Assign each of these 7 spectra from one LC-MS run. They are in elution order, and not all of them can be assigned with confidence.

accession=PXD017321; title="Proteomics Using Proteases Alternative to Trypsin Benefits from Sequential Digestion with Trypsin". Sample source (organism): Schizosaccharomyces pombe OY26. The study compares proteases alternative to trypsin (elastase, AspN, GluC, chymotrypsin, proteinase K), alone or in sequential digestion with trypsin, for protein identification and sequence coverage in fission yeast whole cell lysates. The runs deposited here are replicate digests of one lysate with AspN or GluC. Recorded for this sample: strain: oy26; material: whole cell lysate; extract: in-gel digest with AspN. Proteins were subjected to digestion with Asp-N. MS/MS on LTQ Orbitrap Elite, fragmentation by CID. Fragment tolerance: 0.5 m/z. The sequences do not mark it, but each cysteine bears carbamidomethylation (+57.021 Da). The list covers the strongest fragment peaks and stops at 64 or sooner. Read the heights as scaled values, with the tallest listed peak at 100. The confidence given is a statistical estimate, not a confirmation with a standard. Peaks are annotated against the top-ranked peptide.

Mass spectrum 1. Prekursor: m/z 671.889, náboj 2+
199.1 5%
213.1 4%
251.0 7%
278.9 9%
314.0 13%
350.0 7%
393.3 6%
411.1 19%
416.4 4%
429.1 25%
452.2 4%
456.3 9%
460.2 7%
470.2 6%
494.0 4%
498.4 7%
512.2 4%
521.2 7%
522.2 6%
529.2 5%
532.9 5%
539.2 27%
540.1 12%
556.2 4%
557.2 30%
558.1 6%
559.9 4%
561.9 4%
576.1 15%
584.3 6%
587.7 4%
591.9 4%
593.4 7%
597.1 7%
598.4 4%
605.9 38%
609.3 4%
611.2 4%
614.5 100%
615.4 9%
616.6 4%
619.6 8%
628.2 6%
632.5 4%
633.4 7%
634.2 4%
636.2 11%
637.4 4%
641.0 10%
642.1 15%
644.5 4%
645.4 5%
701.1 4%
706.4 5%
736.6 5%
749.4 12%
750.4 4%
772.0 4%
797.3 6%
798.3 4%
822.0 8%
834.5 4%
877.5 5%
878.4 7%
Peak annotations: {"416.4": "y3+ +KLR", "614.5": "y10++", "278.9": "b2+ +DY", "350.0": "b3+ +A", "749.4": "y6-NH3+", "877.5": "y7-NH3+", "750.4": "y6-NH3+ M+1"}
Likeliest peptide: DYAVKGHRKLR (good)
Molecular formula: C59H99N21O15; Explained intensity: 23%; Organism: Schizosaccharomyces pombe

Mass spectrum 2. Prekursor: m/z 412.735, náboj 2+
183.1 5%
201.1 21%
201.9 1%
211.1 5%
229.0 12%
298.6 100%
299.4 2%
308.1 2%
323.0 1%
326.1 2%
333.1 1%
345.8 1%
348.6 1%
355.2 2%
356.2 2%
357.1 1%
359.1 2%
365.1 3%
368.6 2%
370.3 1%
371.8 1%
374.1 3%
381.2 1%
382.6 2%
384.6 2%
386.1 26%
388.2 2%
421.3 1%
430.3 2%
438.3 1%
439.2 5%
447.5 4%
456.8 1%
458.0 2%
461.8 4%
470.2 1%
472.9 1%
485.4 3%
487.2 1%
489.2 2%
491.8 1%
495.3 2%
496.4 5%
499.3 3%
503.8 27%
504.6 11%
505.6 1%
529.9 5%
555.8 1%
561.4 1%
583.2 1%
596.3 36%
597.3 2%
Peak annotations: {"386.1": "y3+ +PNR", "499.3": "y4+ +I", "596.3": "y5+ +P", "298.6": "y5++", "229.0": "b2+ +DL", "326.1": "b3+ +P", "439.2": "b4+ +I", "211.1": "b2-H2O+", "201.1": "a2+", "597.3": "y5+ M+1"}
Likeliest peptide: DLPIPNR (good)
Molecular formula: C36H61N11O11; Explained intensity: 64%; Organism: Schizosaccharomyces pombe

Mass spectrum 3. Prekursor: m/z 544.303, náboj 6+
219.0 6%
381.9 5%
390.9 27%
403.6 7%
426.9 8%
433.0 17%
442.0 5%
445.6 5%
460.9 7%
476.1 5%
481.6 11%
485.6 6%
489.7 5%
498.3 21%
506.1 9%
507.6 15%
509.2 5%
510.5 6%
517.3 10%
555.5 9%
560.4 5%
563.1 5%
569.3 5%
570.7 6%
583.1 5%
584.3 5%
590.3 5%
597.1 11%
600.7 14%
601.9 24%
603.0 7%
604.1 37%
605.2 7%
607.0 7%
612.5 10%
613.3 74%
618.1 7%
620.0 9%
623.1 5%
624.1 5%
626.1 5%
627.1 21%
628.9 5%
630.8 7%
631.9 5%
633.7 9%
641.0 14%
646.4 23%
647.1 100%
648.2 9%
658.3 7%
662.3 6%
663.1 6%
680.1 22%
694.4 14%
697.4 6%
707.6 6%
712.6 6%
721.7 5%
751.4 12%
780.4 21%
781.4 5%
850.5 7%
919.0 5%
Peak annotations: {"647.1": "y16+++", "507.6": "b9++", "604.1": "b11-H2O++", "219.0": "a2+", "613.3": "y15+++ or b11++"}
Likeliest peptide: DMARVKKALPNVTSEEVKEFQKNKKMVL (good)
Molecular formula: C143H246N40O42S2; Explained intensity: 30%; Organism: Schizosaccharomyces pombe

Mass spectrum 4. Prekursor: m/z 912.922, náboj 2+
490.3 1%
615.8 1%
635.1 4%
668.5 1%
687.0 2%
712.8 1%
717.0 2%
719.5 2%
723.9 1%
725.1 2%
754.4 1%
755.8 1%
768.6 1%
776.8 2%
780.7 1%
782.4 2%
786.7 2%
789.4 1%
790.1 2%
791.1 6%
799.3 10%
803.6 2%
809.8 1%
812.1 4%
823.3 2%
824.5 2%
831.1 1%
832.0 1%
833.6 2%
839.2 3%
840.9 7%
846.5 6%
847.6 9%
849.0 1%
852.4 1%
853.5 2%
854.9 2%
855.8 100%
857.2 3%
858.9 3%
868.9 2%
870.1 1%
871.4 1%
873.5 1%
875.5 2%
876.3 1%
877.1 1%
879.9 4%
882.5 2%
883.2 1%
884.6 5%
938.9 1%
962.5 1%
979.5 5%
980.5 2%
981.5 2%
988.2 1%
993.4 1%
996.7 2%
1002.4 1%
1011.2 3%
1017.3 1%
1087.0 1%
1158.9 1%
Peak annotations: {"979.5": "y7+", "635.1": "y9++ +CE", "812.1": "y12++ +PQE", "855.8": "y13++ +S", "847.6": "b13++", "980.5": "y7+ M+1"}
Likeliest peptide: DSPQECERRYQMLL (firm)
Molecular formula: C75H121N23O26S2; Explained intensity: 51%; Organism: Schizosaccharomyces pombe

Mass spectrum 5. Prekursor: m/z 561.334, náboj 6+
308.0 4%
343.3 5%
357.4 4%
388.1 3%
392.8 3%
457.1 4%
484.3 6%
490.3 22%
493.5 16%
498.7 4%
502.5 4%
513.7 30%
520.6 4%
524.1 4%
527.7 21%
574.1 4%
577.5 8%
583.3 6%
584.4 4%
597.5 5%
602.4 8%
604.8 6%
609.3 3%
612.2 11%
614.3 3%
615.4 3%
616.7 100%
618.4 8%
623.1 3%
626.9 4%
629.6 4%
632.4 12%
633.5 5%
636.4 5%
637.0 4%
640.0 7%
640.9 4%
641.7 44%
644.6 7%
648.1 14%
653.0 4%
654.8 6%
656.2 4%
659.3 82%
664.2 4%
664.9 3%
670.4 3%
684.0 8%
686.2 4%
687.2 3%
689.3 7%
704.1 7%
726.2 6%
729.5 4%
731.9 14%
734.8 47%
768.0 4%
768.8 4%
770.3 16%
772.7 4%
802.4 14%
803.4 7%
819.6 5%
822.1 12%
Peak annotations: none made
Likeliest peptide: none found

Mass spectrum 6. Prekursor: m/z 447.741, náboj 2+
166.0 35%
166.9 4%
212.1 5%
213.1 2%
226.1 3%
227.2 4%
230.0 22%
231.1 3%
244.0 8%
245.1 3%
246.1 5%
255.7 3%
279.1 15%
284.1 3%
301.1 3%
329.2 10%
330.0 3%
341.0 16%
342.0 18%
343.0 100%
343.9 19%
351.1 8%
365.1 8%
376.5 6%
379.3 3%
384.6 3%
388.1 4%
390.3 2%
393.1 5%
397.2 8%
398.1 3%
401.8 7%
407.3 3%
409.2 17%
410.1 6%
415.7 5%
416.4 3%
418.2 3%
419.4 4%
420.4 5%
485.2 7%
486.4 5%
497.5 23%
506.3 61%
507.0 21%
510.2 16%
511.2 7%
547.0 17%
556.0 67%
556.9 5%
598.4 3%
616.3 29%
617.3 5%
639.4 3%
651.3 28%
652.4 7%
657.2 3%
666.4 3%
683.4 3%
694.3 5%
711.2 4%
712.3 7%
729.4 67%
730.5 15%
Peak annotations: {"166.0": "y1+ +F", "279.1": "y2+ +I", "410.1": "y3+ +M", "651.3": "y5+ +KI", "244.0": "b2+ +DQ", "485.2": "b4+ +KI", "616.3": "b5+ +M", "729.4": "b6+ +I", "365.1": "b6++", "226.1": "b2-H2O+", "712.3": "b6-NH3+", "617.3": "b5+ M+1", "652.4": "y5+ M+1", "730.5": "b6+ M+1"}
Likeliest peptide: DQKIMIF (good)
Molecular formula: C41H67N9O11S; Explained intensity: 30%; Organism: Schizosaccharomyces pombe

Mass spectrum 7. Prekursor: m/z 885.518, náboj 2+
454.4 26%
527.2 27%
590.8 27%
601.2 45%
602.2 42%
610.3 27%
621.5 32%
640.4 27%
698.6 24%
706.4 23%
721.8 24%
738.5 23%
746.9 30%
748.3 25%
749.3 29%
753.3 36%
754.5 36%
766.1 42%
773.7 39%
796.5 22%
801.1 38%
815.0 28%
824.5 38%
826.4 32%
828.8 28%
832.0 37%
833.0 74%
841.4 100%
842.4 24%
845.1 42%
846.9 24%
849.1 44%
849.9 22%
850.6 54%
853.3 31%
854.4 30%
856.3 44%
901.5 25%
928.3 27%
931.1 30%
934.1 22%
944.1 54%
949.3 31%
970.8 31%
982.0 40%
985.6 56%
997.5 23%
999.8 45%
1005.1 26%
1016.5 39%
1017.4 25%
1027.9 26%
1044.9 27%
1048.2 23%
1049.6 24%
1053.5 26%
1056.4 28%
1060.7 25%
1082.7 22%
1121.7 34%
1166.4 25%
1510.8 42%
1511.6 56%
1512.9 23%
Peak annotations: none made
Likeliest peptide: unassigned